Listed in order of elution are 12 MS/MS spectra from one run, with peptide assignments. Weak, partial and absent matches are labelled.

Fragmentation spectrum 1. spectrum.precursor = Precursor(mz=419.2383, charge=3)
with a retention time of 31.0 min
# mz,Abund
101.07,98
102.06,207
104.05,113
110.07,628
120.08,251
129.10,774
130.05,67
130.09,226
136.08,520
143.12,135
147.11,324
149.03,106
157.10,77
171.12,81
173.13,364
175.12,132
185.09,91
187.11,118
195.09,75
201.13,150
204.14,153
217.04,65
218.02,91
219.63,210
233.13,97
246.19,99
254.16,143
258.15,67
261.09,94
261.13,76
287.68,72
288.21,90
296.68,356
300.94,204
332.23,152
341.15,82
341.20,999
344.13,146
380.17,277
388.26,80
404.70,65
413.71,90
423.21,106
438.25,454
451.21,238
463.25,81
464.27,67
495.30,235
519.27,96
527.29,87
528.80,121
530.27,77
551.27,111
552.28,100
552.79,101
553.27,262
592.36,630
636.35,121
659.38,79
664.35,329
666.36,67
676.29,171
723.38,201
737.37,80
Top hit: [Formyl]-GVRPPEPYKGK (prob. 85%)
Modified residues: formylation on the N-terminus
Calculated monoisotopic mass: 1254.6721 Da
Intensity explained: 50%
Stretches of unproven order: G1-V2, P5-E6
Identified fragments: y1 = 147.11, y2 = 204.14, y3 = 332.23, y4 = 495.30, y5 = 592.36, y5²⁺ = 296.68, b2 = 185.09, b3 = 341.20, b4 = 438.25, b4²⁺ = 219.63, b6 = 664.35, y1-H2O = 129.10, y1-NH3 = 130.09, y2-NH3 = 187.11, a2 = 157.10, a6 = 636.35, imm(E) = 102.06, imm(Y) = 136.08

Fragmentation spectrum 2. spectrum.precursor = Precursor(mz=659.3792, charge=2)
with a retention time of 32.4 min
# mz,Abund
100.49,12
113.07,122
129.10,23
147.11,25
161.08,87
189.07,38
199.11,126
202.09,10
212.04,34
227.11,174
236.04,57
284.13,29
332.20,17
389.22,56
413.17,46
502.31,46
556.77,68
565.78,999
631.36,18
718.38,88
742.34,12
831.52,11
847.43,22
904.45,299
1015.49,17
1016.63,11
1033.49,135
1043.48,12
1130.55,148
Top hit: NSVNAGLISASKR at M+1 (prob. 50%)
Identified fragments: y8 = 831.52, b2 = 202.09, b3-NH3 = 284.13

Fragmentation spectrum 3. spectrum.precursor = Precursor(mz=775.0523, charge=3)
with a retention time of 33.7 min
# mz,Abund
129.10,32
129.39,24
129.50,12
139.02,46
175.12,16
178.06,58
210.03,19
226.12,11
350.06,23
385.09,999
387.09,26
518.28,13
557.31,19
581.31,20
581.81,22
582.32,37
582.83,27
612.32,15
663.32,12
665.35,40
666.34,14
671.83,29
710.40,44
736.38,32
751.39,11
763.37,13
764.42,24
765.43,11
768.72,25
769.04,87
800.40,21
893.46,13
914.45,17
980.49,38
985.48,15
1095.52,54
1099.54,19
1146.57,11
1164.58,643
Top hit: DRSVVNENANKDSEVFNTQR at M+1 (prob. 99%)
Modified residues: none
Calculated monoisotopic mass: 2321.0996 Da
Intensity explained: 19%
Stretches of unproven order: R2-V5, N6-E7, N17-Q19
Identified fragments: y1 = 175.12, y4 = 518.28, y5 = 665.35, y6 = 764.42, y7 = 893.46, y8 = 980.49, y9 = 1095.52, y10²⁺ = 612.32, y19³⁺ = 736.38, b5 = 557.31, b7 = 800.40, b8 = 914.45, b9 = 985.48, b10 = 1099.54, b12²⁺ = 671.83, b12-NH3²⁺ = 663.32, parent-H2O³⁺ = 768.72, parent-NH3³⁺ = 769.04

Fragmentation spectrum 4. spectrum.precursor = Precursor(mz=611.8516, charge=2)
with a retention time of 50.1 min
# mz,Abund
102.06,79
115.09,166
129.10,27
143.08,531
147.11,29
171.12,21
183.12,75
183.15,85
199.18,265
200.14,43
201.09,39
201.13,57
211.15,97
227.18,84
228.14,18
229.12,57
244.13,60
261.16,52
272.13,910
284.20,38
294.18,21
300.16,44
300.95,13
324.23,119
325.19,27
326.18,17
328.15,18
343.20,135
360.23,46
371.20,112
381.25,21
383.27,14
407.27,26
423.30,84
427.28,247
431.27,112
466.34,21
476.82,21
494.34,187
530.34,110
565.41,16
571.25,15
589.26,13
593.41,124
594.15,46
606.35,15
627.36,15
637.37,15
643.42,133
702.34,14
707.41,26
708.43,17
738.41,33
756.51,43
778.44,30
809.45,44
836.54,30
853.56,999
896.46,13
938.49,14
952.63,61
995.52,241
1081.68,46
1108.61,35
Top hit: ILGEATTEIFK at M+1 (prob. 90%)
Modified residues: none
Calculated monoisotopic mass: 1220.6653 Da
Intensity explained: 15%
Stretches of unproven order: T7-E8
Identified fragments: y1 = 147.11, y2 = 294.18, y3 = 407.27, y5 = 637.37, y6 = 738.41, y7 = 809.45, y8 = 938.49, y9 = 995.52, y10 = 1108.61, b2 = 227.18, b3 = 284.20, y1-H2O = 129.10, a2 = 199.18, imm(E) = 102.06

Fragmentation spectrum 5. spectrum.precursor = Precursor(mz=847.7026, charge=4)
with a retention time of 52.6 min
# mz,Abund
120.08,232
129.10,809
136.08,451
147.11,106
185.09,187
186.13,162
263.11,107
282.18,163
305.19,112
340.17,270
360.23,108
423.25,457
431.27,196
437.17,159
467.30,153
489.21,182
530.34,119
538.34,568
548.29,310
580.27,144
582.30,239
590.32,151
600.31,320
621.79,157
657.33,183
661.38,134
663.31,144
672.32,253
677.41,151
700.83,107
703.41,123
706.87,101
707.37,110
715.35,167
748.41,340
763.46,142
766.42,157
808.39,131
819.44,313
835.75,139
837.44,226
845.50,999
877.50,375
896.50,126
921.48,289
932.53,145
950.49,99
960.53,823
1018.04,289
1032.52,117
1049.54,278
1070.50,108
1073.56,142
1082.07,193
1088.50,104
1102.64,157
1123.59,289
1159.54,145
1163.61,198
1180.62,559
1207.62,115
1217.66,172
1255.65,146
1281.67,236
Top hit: AGKPLAPGANPSYQDGAFLGEKN[Deamidated]GLLASLNSTAR at M+1 (prob. 90%)
Modified residues: deamidation on N23
Calculated monoisotopic mass: 3385.7266 Da
Intensity explained: 42%
Stretches of unproven order: A1-L5, P7-A9, P11-S12, G16-A17, F18-L19, G20-K22, G24-L25, S28-L29, N30-R34
Identified fragments: y5 = 548.29, y7 = 748.41, y8 = 819.44, y9 = 932.53, y11 = 1102.64, y12 = 1217.66, y15²⁺ = 766.42, y17²⁺ = 896.50, y19²⁺ = 960.53, y20²⁺ = 1018.04, y21²⁺ = 1082.07, y22²⁺ = 1163.61, y24²⁺ = 1255.65, y24³⁺ = 837.44, y28³⁺ = 950.49, b5 = 467.30, b6 = 538.34, b9 = 763.46, b10 = 877.50, y21-NH3²⁺ = 1073.56, int PLA = 282.18, int PGAN = 340.17, imm(F) = 120.08, imm(Y) = 136.08

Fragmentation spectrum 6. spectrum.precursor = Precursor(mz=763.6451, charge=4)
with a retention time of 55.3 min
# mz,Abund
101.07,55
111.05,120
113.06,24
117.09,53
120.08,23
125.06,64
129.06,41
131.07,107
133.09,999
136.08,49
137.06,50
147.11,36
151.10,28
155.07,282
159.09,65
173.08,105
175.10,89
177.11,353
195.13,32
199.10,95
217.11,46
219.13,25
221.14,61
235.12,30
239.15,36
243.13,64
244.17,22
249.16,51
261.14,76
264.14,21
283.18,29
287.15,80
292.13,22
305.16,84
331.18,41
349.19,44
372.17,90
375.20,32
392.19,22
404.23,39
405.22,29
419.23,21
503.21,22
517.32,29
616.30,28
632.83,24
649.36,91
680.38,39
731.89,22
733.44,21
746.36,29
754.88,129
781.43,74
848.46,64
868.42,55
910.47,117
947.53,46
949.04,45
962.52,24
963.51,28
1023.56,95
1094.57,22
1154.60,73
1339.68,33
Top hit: no confident match

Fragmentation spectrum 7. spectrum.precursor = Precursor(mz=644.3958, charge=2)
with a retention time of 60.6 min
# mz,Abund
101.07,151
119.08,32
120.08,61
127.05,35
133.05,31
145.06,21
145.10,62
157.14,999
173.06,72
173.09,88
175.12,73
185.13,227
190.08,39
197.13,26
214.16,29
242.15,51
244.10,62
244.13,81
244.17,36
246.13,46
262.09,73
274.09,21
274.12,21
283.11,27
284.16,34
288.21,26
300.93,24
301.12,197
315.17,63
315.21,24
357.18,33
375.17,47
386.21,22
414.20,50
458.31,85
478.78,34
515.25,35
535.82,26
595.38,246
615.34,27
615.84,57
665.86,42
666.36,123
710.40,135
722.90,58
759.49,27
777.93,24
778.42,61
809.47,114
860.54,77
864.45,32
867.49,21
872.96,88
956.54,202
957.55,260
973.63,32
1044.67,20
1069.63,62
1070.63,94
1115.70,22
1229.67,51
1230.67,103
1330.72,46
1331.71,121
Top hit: TAAAITALLFAPK (prob. 90%)
Modified residues: none
Calculated monoisotopic mass: 1286.7598 Da
Intensity explained: 11%
Stretches of unproven order: T1-A2, A7-F10, P12-K13
Identified fragments: y2 = 244.17, y3 = 315.21, y7 = 759.49, y8 = 860.54, y9 = 973.63, y10 = 1044.67, y11 = 1115.70, b2 = 173.09, b3 = 244.13, b4 = 315.17, a2 = 145.10, imm(F) = 120.08

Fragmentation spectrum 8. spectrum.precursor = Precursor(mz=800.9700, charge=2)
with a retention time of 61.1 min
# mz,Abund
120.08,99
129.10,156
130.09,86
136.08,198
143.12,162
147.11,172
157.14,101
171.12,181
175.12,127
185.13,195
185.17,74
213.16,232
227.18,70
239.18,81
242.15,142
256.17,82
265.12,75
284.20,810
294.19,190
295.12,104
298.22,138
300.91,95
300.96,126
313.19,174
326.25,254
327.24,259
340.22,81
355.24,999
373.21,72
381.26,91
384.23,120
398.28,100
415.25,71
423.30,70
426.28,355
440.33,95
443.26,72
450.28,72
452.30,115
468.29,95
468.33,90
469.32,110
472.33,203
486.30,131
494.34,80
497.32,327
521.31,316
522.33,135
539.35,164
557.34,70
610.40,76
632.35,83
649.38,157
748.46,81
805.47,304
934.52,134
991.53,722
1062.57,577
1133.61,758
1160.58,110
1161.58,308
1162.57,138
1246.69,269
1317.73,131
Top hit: GIIAIAAGEGVQNLFK (prob. 99%)
Modified residues: none
Calculated monoisotopic mass: 1599.8984 Da
Intensity explained: 62%
Stretches of unproven order: G1-I2, G10-V11, N13-L14
Identified fragments: y1 = 147.11, y2 = 294.19, y4 = 521.31, y5 = 649.38, y7 = 805.47, y8 = 934.52, y9 = 991.53, y10 = 1062.57, y11 = 1133.61, y12 = 1246.69, y13 = 1317.73, b2 = 171.12, b3 = 284.20, b4 = 355.24, b5 = 468.33, b7 = 610.40, y1-H2O = 129.10, y1-NH3 = 130.09, y5-NH3 = 632.35, a2 = 143.12, a4 = 327.24, a5 = 440.33, int IA-CO = 157.14, int IA = 185.13, int II = 227.18, int AIA = 256.17, int IIA = 298.22, int IAAG = 313.19, imm(F) = 120.08

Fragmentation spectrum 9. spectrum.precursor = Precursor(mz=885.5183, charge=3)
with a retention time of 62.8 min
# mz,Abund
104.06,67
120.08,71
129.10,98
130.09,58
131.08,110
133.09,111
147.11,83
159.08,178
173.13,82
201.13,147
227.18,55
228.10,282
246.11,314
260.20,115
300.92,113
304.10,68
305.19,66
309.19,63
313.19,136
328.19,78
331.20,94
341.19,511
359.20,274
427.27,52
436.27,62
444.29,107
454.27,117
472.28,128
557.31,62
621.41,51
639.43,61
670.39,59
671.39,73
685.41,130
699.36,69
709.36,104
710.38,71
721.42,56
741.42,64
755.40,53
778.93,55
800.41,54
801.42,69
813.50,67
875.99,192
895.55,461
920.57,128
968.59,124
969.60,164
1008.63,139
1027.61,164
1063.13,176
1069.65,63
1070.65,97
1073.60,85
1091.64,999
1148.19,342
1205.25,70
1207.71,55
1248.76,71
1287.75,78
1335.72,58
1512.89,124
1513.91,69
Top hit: SASLLGADVTLISTTSKLPLPVNVTR at M+1 (prob. 90%)
Modified residues: none
Calculated monoisotopic mass: 2652.5062 Da
Intensity explained: 63%
Stretches of unproven order: S1-A2, D8-V9, T10-L11, S13-K17, P19-L20, P21-R26
Identified fragments: y6 = 685.41, y8 = 895.55, y9 = 1008.63, y14 = 1512.89, y15²⁺ = 813.50, y17²⁺ = 920.57, y19²⁺ = 1027.61, y20²⁺ = 1063.13, y21²⁺ = 1091.64, y22²⁺ = 1148.19, b2 = 159.08, b3 = 246.11, b4 = 359.20, b5 = 472.28, b3-H2O = 228.10, b4-H2O = 341.19, b5-H2O = 454.27, a2 = 131.08, a4 = 331.20, a5 = 444.29, int SL-CO = 173.13, int SL = 201.13, int LL = 227.18, int VNV = 313.19

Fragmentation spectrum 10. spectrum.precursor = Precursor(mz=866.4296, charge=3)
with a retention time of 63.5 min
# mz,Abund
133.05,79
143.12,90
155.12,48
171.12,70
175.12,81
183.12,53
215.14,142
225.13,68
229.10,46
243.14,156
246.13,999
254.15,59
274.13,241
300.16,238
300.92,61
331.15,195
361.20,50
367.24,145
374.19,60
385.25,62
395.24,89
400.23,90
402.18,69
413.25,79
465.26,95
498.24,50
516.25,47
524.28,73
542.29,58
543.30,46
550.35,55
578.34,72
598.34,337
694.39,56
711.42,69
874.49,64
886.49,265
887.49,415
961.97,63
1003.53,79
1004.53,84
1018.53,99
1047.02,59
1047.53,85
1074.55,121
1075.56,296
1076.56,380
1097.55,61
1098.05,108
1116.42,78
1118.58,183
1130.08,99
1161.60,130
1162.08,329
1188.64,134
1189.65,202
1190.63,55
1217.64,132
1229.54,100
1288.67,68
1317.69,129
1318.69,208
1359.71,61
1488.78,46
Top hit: C[Carbamidomethyl]IGATGIISVASHVLGNEM[Oxidation]AEMYR at M+2 (prob. 55%); else C[Carbamidomethyl]IGATGIISVASHVLGNEMAEM[Oxidation]YR at M+2 (prob. 35%)
Positional isomers that this scan does not fully resolve.
Identified fragments under the best match: y1 = 175.12, y10 = 1229.54, y17²⁺ = 961.97, y19²⁺ = 1047.02, y20²⁺ = 1097.55, b2 = 274.13, b3 = 331.15, b4 = 402.18, a1 = 133.05, a2 = 246.13, y19²⁺ 13C = 1047.53, y20²⁺ 13C = 1098.05

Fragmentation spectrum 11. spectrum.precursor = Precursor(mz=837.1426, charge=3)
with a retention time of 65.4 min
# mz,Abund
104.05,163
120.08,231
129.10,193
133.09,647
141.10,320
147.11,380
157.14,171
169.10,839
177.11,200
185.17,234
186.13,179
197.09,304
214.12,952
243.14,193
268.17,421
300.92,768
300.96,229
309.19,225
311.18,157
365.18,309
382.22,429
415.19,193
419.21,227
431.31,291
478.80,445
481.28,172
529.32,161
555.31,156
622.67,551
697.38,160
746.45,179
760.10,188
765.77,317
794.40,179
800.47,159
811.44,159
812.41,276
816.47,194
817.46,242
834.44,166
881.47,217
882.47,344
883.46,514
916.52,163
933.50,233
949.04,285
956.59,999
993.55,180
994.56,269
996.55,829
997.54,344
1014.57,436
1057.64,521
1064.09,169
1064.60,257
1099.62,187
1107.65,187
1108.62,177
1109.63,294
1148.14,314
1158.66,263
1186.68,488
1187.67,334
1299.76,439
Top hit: VNPAVMANLDALLETPLTVDGVKK at M+1 (prob. 99%)
Modified residues: none
Calculated monoisotopic mass: 2507.3669 Da
Intensity explained: 44%
Stretches of unproven order: V1-N2, A7-L12, P16-L17, T18-D20, G21-K23
Identified fragments: y1 = 147.11, y4 = 431.31, y7 = 746.45, y9 = 956.59, y9²⁺ = 478.80, y10 = 1057.64, y10²⁺ = 529.32, y11 = 1186.68, y12 = 1299.76, y18²⁺ = 949.04, y19²⁺ = 1014.57, y20²⁺ = 1064.09, y21²⁺ = 1099.62, y22²⁺ = 1148.14, y22³⁺ = 765.77, b2 = 214.12, b3 = 311.18, b4 = 382.22, b5 = 481.28, y1-H2O = 129.10, b2-NH3 = 197.09, b4-NH3 = 365.18, a2 = 186.13, int PAV = 268.17, imm(M) = 104.05

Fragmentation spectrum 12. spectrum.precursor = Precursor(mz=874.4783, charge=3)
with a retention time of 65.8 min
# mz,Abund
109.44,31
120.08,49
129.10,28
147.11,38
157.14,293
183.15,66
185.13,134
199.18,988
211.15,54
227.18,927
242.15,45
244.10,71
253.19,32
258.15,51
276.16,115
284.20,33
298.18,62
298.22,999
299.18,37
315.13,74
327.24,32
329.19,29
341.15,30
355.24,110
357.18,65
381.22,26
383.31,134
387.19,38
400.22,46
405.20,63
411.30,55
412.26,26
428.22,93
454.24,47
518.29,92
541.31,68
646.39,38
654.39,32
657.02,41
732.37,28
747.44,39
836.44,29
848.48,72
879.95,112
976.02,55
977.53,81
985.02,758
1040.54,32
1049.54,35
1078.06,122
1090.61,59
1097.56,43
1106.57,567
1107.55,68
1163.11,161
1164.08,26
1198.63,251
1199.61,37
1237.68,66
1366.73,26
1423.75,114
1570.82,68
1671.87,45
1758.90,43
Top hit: DQIPALIEHGVQ[Deamidated]VGISFYGITPHK at M+1 (prob. 30%); else DQIPALIEHGVQVGISFYGITPHK at M+2 (prob. 15%)
A deamidated peptide is hard to tell from a heavier isotope of the unmodified one.
Identified fragments under the best match: y1 = 147.11, y5²⁺ = 298.18, y9 = 1049.54, b2 = 244.10, b3 = 357.18, b4 = 454.24, b18²⁺ = 985.02, y1-H2O = 129.10, b18-H2O²⁺ = 976.02, a3 = 329.19, imm(F) = 120.08

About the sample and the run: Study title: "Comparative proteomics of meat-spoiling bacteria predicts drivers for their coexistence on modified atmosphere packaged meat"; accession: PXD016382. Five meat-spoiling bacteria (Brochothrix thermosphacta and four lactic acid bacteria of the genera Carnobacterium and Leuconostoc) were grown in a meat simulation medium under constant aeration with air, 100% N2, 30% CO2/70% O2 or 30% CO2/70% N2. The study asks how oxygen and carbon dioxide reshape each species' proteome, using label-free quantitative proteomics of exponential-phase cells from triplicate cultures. Proteins were digested with trypsin. Which instrument and fragmentation? Q Exactive HF-X and HCD.